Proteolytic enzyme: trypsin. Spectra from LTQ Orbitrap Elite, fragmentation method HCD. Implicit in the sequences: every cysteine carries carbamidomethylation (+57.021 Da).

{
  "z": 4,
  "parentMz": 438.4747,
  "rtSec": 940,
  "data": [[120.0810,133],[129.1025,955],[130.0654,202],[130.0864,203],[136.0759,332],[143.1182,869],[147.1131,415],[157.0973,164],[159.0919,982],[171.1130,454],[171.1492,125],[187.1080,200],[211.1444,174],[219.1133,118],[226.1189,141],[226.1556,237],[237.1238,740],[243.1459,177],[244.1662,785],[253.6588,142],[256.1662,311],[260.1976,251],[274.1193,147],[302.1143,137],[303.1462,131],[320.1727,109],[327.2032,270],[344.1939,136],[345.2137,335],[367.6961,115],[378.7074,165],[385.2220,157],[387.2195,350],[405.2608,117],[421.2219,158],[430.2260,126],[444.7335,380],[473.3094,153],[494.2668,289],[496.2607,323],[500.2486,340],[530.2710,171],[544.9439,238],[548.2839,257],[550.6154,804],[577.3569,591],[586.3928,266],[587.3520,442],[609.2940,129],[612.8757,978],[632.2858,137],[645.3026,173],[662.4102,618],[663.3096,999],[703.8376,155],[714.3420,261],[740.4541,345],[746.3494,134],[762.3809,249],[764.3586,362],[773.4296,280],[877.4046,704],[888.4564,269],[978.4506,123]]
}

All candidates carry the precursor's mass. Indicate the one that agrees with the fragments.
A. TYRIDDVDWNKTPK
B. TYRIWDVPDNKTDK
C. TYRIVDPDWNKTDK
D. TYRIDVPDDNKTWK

Pick A, TYRIDDVDWNKTPK.

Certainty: confident, 99%
Fragment matches: 129.1025 [y1-H2O] | 130.0864 [y1-NH3] | 136.0759 [Y immonium] | 147.1131 [y1] | 159.0919 [W immonium] | 226.1556 [y2-H2O] | 237.1238 [a2] | 243.1459 [int(NK)] | 244.1662 [y2] | 274.1193 [int(DW-CO)] | 302.1143 [int(DW)] | 320.1727 [int(YR)] | 327.2032 [y3-H2O] | 344.1939 [int(NKT)] | 345.2137 [y3] | 378.7074 [y6-NH3++] | 385.2220 [int(RID)] | 387.2195 [y6++] | 421.2219 [b3] | 444.7335 [y7++] | 473.3094 [y4] | 494.2668 [y8++] | 496.2607 [y12+++] | 500.2486 [int(RIDD)] | 530.2710 [int(WNKT)] | 548.2839 [int(YRID)] | 550.6154 [y13+++] | 587.3520 [y5] | 609.2940 [y10++] | 703.8376 [b11++] | 746.3494 [b6-H2O] | 764.3586 [b6] | 773.4296 [y6] | 888.4564 [y7] | 978.4506 [b8]